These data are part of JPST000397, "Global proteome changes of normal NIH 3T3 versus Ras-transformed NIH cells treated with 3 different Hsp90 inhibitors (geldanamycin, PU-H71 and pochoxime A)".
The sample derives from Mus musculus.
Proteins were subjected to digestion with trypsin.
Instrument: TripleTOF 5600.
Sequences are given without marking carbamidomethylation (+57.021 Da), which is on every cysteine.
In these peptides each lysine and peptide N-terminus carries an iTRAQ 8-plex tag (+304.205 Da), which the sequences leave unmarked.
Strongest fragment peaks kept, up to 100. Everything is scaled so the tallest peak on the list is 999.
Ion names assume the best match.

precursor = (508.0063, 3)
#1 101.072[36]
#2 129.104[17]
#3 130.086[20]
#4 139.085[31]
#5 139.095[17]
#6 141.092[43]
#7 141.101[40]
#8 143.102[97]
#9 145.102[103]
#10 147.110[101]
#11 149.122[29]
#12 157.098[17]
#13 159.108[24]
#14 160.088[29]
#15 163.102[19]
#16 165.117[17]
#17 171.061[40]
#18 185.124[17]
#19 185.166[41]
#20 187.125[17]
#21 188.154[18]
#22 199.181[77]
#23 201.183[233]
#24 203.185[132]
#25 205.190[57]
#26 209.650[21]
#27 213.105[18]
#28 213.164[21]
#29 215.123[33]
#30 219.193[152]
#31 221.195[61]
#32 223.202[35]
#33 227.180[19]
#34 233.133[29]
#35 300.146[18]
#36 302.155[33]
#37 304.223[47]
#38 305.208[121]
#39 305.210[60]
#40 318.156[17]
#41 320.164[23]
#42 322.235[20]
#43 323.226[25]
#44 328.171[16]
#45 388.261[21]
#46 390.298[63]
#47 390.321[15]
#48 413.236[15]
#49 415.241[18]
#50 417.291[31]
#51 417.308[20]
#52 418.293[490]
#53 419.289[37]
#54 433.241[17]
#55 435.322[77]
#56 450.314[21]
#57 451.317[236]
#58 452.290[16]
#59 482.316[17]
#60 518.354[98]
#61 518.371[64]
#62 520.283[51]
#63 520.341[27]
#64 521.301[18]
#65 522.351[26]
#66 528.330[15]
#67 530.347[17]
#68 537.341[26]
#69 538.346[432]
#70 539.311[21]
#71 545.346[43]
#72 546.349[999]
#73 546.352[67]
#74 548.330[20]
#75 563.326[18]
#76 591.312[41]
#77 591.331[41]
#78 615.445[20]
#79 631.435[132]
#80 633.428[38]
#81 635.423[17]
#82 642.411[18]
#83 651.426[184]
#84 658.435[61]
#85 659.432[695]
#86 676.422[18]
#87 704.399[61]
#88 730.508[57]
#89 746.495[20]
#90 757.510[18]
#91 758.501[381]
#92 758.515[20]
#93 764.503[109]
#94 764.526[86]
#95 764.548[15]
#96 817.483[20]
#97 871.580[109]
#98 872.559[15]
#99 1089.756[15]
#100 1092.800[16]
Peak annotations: y1+ +K at 451.317, y2+ +S at 538.346, y3+ +L at 651.426, y4+ +L at 764.503, b1+ +L at 418.293, b2+ +Q at 546.352, b3+ +L at 659.432, b4+ +V at 758.501, b5+ +L at 871.580, y2-H2O+ at 520.341, y3-H2O+ at 633.428, y4-H2O+ at 746.495, b3-NH3+ at 642.411, a1+ at 390.298, a2+ at 518.354, a3+ at 631.435, a4+ at 730.508, imm. Q at 101.072, cleaved tag at 305.210
Peptide matches:
1) LQLVLLSK	0.99
Mods: only the fixed ones | Bonds covered: 7 of 7 | Source protein: Protein O-glucosyltransferase 3 (Poglut3, G5E897) | Order not shown by the fragments: none